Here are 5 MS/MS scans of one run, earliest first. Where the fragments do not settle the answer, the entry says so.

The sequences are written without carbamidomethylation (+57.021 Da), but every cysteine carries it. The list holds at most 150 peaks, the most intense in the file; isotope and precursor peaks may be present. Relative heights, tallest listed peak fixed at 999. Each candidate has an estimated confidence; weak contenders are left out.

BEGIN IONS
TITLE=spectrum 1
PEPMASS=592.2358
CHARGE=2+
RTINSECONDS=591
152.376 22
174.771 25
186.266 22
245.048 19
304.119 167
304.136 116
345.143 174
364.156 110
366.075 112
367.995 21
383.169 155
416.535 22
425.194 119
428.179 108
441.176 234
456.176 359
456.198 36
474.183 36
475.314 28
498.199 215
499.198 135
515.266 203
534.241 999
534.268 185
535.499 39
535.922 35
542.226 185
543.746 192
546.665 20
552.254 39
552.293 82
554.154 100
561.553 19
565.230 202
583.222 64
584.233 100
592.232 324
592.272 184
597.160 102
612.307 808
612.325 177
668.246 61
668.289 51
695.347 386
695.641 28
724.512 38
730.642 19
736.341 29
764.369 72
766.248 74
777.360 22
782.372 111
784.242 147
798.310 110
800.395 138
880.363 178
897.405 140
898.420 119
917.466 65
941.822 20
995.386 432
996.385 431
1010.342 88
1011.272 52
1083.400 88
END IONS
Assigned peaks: 612.307 y5, 995.386 y8, 996.385 y8 iso1, 695.347 y6-H3PO4, 498.199 y8^2+, 515.266 y4, 880.363 y7, 304.119 b3, 784.242 b7, 897.405 y8-H3PO4, 782.372 y7-H3PO4, 554.154 b5-H2O, 766.248 b7-H2O, 583.222 parent-H2O^2+, 474.183 b5-H3PO4
Top hit: TSDST[+79.9663]PDPQR - 70% or TSDS[+79.9663]TPDPQR - 25%
The peaks do not settle the modification site.

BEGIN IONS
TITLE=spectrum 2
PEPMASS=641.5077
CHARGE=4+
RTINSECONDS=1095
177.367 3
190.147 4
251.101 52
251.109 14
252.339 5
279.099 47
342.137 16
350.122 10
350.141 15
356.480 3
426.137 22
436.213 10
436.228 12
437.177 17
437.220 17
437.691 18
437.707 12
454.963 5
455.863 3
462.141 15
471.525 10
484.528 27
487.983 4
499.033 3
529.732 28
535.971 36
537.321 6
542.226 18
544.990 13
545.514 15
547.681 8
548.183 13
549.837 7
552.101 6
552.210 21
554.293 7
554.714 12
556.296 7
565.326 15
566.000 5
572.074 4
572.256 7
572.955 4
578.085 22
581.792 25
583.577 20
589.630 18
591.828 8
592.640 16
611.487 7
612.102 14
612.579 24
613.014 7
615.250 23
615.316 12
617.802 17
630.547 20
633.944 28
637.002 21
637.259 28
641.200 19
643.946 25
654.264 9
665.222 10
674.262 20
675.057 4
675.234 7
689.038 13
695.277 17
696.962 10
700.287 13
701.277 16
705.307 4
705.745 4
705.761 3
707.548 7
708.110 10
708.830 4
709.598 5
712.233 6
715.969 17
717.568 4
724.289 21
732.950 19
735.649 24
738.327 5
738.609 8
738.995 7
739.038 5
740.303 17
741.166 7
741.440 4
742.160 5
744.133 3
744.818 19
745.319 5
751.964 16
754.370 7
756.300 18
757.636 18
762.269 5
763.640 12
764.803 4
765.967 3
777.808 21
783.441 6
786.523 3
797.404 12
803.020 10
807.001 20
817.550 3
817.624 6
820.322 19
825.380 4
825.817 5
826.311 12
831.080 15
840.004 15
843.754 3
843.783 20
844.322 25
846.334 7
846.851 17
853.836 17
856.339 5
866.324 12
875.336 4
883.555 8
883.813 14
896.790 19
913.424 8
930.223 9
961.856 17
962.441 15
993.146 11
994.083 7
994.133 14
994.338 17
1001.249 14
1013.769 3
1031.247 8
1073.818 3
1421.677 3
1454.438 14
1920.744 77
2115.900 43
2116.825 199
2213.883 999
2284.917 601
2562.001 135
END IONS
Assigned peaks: 2213.883 y17, 2284.917 y18, 2116.825 y16, 251.101 a2, 279.099 b2, 637.259 parent-NH3^4+, 637.002 parent-H2O^4+, 961.856 y14^2+, 701.277 b11-H2O^2+, 350.141 b3, 883.813 y13^2+, 826.311 y12^2+, 797.404 b7, 436.213 y4, 654.264 y10^2+
Top hit: DYAPPPRDY[+79.9663]TYRDY[+79.9663]GHSSSR - 40% or DYAPPPRDYTY[+79.9663]RDY[+79.9663]GHSSSR - 25% or DYAPPPRDY[+79.9663]TY[+79.9663]RDYGHSSSR - 20%
The peaks do not settle the modification site.

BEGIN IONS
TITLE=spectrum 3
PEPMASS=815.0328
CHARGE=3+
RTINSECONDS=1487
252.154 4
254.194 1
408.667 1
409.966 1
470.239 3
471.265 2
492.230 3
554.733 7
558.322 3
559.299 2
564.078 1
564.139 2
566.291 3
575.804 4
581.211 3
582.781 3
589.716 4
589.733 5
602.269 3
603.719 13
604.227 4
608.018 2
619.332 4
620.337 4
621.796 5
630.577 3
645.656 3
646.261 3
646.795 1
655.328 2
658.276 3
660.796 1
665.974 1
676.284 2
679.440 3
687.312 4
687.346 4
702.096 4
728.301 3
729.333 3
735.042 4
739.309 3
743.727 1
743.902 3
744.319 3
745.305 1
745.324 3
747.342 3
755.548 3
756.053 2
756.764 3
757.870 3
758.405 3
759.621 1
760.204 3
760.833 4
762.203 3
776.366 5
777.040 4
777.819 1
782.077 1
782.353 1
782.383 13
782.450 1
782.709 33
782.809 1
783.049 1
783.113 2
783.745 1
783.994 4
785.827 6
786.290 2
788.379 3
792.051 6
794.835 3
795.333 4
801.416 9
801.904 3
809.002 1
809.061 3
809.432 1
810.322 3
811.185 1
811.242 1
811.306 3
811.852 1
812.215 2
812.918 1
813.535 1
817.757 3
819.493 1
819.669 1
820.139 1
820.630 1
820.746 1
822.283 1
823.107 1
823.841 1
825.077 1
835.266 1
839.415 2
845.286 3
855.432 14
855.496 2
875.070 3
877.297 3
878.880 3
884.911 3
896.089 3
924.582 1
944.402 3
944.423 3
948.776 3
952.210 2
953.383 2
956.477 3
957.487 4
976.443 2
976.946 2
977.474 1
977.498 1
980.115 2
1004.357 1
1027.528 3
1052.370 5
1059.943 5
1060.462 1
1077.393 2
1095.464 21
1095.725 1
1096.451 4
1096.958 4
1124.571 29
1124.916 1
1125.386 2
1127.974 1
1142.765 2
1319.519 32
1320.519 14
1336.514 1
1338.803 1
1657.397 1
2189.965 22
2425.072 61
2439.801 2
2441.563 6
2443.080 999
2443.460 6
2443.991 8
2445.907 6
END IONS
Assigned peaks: 2443.080 parent, 1319.519 b11, 1124.571 y11, 1095.464 y20^2+, 855.432 y8, 1320.519 b11 iso1, 603.719 b10^2+, 554.733 b10-H3PO4^2+, 785.827 b14-H2O^2+, 1059.943 y19^2+, 619.332 y12^2+, 687.346 y6, 795.333 b14^2+ iso1, 794.835 b14^2+, 878.880 b16^2+, 658.276 b6-H2O, 956.477 y9, 1027.528 y10, 676.284 b6, 976.946 y18^2+ iso1, 471.265 y4, 976.443 y18^2+, 745.305 b7-H3PO4
Top hit: RPAS[+79.9663]PSS[+79.9663]PEHLPATPAESPAQR - 35% or RPAS[+79.9663]PS[+79.9663]SPEHLPATPAESPAQR - 10% or RPASPS[+79.9663]S[+79.9663]PEHLPATPAESPAQR - 10%
The peaks do not settle the modification site.

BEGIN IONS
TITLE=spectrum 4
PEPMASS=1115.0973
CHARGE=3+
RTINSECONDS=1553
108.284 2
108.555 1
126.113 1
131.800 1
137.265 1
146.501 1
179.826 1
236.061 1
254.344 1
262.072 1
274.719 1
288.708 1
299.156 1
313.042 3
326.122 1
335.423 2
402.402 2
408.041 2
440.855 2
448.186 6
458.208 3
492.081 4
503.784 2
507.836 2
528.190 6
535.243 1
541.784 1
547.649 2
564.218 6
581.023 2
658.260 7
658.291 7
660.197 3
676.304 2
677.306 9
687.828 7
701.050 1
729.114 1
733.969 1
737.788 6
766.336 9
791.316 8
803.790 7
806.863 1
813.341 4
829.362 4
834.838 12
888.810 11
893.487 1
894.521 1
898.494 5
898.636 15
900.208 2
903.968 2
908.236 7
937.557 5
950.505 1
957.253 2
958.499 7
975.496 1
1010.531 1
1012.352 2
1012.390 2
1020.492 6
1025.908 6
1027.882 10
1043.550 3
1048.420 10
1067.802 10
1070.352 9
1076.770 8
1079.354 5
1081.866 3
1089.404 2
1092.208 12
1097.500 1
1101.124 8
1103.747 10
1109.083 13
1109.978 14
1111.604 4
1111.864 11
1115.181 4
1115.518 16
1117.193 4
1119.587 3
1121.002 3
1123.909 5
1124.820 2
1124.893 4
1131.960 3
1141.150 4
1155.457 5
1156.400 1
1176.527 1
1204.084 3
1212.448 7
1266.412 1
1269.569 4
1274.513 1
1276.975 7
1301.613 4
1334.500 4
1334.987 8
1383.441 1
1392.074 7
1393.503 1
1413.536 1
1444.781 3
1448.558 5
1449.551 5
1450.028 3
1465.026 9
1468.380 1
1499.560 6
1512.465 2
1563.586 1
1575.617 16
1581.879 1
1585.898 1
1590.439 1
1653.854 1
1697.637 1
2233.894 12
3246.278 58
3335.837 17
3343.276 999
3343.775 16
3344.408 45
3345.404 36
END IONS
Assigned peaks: 3343.276 parent, 1575.617 y14, 1109.083 parent-H2O^3+, 1048.420 b10, 791.316 b8, 658.291 b7-H2O, 1276.975 y22^2+, 1212.448 y21^2+, 528.190 y9-H2O^2+, 737.788 y13^2+, 448.186 b5, 1448.558 y25^2+, 1334.500 y23^2+, 676.304 b7
Top hit: GGTMTDLDEQEDESMETTGKDEDENS[+79.9663]TGNK - 25% or GGTMTDLDEQEDESMETTGKDEDENST[+79.9663]GNK - 15% or GGTMTDLDEQEDESMETT[+79.9663]GKDEDENSTGNK - 10% or GGTMTDLDEQEDESMET[+79.9663]TGKDEDENSTGNK - 10%
The peaks do not settle the modification site.

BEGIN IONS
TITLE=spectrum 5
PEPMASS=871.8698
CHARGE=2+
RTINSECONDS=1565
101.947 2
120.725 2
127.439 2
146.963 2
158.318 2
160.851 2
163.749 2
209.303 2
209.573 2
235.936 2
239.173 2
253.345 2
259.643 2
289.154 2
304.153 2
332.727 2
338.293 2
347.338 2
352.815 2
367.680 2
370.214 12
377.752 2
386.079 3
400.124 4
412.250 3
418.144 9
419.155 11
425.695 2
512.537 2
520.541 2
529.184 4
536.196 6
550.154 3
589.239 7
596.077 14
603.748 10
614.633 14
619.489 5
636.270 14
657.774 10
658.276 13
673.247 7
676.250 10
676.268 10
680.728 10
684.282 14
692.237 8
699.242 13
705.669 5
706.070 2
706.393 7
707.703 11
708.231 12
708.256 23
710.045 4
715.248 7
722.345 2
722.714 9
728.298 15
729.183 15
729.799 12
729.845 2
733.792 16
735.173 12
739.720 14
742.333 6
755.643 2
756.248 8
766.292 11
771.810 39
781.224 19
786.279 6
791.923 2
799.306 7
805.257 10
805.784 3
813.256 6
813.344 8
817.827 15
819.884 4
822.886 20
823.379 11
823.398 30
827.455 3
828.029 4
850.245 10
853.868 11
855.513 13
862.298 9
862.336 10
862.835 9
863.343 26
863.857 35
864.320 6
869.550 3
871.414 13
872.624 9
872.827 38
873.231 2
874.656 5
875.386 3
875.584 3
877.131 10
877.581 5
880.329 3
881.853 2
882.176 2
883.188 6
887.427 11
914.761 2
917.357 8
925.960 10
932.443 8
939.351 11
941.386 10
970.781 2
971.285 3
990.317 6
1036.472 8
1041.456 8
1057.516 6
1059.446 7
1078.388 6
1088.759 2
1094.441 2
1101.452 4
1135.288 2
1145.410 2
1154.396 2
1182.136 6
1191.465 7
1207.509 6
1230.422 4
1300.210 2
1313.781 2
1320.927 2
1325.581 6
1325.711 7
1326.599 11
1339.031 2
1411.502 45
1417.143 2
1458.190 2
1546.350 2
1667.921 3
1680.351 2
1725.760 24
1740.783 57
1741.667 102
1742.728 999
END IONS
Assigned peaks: 1742.728 parent, 863.343 parent-NH3^2+, 822.886 parent-H3PO4^2+, 728.298 y5-H2O, 684.282 b6, 1041.456 y8-H2O, 1059.446 y8, 1207.509 b11-NH3
Top hit: IHSDCAANQQVT[+79.9663]YR - 45% or IHSDCAANQQVTY[+79.9663]R - 10%
The peaks do not settle the modification site.

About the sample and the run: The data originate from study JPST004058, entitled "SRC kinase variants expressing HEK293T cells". The sample derives from Homo sapiens. Sample details: strain: HEK293T; material: cell lysate; extract: TiO2 phosphopeptide enrichment. enzyme=trypsin.